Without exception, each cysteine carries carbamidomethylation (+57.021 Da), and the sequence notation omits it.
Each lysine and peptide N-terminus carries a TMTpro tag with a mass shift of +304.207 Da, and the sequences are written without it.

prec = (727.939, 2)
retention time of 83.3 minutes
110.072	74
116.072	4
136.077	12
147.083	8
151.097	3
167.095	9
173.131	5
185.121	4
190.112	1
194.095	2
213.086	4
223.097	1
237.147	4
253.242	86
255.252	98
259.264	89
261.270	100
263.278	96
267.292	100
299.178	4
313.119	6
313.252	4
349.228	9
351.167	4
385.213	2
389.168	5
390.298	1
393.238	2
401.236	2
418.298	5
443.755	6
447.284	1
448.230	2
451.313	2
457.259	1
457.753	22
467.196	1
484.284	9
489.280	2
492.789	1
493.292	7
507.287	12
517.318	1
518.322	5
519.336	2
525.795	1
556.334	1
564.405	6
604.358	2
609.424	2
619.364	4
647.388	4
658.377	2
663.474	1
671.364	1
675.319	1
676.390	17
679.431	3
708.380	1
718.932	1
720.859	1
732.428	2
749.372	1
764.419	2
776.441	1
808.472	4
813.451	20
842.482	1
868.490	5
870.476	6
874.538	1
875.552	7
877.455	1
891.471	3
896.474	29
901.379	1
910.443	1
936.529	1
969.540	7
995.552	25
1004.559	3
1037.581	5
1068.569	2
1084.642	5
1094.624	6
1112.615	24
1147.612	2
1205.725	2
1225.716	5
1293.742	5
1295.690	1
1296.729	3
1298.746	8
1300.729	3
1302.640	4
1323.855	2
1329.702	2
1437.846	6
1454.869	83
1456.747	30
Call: ITQEDIK 90%
Modified residues: only the fixed ones
Formula: C52[13C]14H113N11[15N]4O20
Monoisotopic mass: 1453.8637 Da
Share of listed intensity explained: 10%
Cleavages seen: 6 of 6
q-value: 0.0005
Neutral mass: 1453.863 Da
Labelled peaks:
ion	m/z
y(1)	451.313
y(2)	564.405
y(3)	679.431
y(4)	808.472
y(5)	936.529
y(6)	1037.581
b(1)	418.298
b(2)	519.336
b(4)	776.441
b(5)	891.471
b(6)	1004.559
a(1)	390.298
precursor-H2O++	718.932
precursor	1454.869

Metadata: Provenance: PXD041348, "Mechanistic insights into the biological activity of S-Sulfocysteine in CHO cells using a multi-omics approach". The specimen is from Cricetulus griseus. Sample details: run type: fraction series; strain: CHO-K1 GS; material: cells; extract: tryptic peptides, high pH reversed-phase fraction; fraction: fraction 2. Protease for the digest: trypsin. Spectrometer: timsTOF Pro.